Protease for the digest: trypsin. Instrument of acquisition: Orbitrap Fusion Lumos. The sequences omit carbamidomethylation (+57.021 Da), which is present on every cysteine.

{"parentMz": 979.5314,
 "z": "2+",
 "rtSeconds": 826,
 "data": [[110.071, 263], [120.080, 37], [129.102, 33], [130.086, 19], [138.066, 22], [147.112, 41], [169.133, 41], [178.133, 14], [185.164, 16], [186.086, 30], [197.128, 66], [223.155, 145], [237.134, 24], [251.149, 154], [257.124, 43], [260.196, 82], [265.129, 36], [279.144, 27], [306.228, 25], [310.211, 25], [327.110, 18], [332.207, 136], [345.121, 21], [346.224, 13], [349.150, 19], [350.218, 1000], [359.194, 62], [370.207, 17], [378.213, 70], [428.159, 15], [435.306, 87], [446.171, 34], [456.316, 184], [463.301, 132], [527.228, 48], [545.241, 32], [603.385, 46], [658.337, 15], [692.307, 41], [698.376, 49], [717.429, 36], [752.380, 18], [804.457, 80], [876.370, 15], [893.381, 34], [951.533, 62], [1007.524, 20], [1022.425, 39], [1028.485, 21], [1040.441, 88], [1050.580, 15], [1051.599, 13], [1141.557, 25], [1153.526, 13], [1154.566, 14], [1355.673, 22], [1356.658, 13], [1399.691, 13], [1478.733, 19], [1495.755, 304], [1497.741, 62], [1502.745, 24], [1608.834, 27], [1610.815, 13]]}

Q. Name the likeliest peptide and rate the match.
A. LVHLPSCTVFSNFPVIK (high)

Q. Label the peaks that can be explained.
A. 110.071 is immonium H | 120.080 is immonium F | 129.102 is y1-H2O+ | 130.086 is y1-NH3+ | 147.112 is y1+ | 169.133 is internal PV-CO | 185.164 is a2+ | 197.128 is internal PV | 223.155 is internal HL-CO | 237.134 is internal VH | 251.149 is internal HL | 260.196 is y2+ | 310.211 is internal PVI | 327.110 is internal PSC-H2O | 332.207 is b3-H2O+ | 345.121 is internal PSC | 349.150 is internal FSN | 350.218 is b3+ | 435.306 is a4+ | 446.171 is internal PSCT | 456.316 is y4+ | 463.301 is b4+ | 545.241 is internal PSCTV | 603.385 is y5+ | 692.307 is internal PSCTVF | 717.429 is y6+ | 804.457 is y7+ | 951.533 is y8+ | 1007.524 is b9+ | 1355.673 is b12+ | 1478.733 is y13-NH3+ | 1495.755 is y13+ | 1502.745 is b13+ | 1608.834 is y14+

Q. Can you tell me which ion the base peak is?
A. mz=350.218; ion=b3+; description=the first 3 residues (LVH), charge 1+